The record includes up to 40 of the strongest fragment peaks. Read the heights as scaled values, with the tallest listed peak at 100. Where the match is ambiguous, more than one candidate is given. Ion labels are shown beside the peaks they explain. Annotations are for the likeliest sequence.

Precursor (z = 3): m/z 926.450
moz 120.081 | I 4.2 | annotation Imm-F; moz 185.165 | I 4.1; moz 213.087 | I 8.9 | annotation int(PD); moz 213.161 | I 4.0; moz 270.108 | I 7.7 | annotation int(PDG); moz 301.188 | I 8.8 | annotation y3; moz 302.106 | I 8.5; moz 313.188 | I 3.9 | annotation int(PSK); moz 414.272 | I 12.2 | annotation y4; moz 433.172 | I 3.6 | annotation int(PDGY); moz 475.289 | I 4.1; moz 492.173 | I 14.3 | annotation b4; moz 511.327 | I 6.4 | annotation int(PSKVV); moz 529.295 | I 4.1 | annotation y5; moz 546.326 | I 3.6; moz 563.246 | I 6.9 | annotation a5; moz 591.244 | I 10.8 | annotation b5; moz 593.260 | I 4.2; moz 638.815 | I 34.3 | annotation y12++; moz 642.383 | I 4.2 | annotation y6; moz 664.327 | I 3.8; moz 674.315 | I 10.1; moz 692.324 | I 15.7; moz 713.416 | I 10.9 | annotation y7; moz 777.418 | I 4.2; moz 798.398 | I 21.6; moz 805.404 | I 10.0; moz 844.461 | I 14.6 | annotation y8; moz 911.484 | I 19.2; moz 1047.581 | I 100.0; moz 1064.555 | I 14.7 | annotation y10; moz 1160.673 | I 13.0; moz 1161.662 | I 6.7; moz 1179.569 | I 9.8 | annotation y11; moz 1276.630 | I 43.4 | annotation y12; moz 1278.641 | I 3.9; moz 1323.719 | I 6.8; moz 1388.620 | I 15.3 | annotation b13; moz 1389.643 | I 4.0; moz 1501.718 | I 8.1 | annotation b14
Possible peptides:
1. FDNDVPSKVVDGDIPDGYMALDIGPK - 90%
Modifications: none
Matched intensity: 50%

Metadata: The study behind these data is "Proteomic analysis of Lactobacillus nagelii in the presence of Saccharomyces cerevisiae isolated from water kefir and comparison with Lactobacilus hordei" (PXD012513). Digestion was done with trypsin. MS/MS on Q Exactive HF, fragmentation by HCD.